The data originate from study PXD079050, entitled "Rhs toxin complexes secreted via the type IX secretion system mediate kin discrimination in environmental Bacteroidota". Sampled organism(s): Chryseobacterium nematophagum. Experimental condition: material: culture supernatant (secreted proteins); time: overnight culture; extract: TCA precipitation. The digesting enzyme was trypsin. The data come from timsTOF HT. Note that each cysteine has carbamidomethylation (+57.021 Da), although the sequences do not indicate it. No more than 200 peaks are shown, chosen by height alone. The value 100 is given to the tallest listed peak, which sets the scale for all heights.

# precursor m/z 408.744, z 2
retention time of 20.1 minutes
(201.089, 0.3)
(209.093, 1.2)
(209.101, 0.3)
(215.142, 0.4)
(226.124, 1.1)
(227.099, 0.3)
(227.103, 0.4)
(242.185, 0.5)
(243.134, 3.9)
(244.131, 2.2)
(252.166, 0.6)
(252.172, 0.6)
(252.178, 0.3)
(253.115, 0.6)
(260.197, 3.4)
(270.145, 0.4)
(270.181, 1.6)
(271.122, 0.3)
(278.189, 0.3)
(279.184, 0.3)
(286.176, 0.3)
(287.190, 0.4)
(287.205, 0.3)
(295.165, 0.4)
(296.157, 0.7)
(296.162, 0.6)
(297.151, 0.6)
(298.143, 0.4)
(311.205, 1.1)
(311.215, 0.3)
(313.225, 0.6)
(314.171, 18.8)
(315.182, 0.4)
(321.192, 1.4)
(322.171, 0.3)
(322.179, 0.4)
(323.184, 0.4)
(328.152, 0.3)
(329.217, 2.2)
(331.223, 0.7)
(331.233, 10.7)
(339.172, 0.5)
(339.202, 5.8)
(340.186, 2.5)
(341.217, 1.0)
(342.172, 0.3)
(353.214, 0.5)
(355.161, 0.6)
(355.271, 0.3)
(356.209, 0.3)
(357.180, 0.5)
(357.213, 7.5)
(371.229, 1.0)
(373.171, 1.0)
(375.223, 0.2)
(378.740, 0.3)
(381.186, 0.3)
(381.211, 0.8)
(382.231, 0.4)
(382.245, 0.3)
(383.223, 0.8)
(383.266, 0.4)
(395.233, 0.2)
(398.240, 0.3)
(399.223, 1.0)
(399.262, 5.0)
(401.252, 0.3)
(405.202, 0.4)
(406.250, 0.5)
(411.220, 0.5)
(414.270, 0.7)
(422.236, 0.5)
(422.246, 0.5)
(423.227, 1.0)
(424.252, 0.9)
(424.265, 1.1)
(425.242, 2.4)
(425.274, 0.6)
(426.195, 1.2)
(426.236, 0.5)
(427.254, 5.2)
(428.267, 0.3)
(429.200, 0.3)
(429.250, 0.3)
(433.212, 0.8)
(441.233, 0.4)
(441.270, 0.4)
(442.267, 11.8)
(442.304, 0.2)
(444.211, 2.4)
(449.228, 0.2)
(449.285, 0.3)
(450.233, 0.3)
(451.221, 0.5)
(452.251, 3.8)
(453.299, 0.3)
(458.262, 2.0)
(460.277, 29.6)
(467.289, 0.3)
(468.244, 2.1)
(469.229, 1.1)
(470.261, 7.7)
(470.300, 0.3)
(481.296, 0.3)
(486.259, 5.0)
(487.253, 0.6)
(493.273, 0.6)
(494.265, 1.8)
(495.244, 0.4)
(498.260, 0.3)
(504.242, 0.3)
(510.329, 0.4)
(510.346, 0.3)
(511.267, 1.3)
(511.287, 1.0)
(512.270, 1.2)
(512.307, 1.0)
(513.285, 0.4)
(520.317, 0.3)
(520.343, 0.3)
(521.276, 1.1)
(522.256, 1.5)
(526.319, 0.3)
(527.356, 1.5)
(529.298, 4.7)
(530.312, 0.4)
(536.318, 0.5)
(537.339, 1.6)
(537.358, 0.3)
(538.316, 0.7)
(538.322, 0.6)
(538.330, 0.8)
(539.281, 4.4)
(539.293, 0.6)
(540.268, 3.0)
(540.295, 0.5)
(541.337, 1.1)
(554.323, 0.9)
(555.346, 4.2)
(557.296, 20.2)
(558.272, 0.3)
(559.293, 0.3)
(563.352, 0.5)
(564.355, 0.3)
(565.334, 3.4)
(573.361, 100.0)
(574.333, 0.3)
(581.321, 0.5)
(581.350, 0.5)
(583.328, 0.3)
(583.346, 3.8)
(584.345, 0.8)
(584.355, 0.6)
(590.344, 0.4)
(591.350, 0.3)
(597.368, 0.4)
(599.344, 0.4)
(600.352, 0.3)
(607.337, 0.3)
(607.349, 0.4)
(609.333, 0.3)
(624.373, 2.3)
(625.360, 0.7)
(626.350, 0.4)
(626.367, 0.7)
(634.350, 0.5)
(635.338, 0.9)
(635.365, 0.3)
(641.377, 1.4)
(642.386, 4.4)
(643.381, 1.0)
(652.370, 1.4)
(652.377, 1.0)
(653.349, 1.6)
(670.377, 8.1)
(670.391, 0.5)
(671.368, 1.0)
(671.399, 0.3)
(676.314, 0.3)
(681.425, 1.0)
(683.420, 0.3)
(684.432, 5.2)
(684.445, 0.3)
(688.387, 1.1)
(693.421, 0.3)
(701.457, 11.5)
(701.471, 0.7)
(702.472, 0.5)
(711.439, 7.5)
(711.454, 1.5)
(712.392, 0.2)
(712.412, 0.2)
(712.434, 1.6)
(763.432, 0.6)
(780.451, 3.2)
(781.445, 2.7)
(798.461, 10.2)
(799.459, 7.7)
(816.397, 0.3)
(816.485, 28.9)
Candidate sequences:
* DKLEAIK - 99%
Modifications: none
Theoretical neutral mass: 815.4753 Da
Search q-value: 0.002
Residues whose order the peaks leave open: none
Marked peaks:
260.197 → y2
331.233 → y3
460.277 → y4
573.361 → y5
701.457 → y6
244.131 → b2
357.213 → b3
486.259 → b4
557.296 → b5
670.377 → b6
242.185 → y2-H2O
313.225 → y3-H2O
442.267 → y4-H2O
555.346 → y5-H2O
684.432 → y6-NH3
227.103 → b2-NH3
339.202 → b3-H2O
340.186 → b3-NH3
468.244 → b4-H2O
469.229 → b4-NH3
539.281 → b5-H2O
540.268 → b5-NH3
270.145 → b5-H2O²⁺
652.370 → b6-H2O
653.349 → b6-NH3
329.217 → a3
458.262 → a4
529.298 → a5
642.386 → a6
816.485 → parent
201.089 → internal EA
243.134 → internal LE
296.162 → internal LEA-H2O
314.171 → internal LEA
371.229 → internal KLE
427.254 → internal LEAI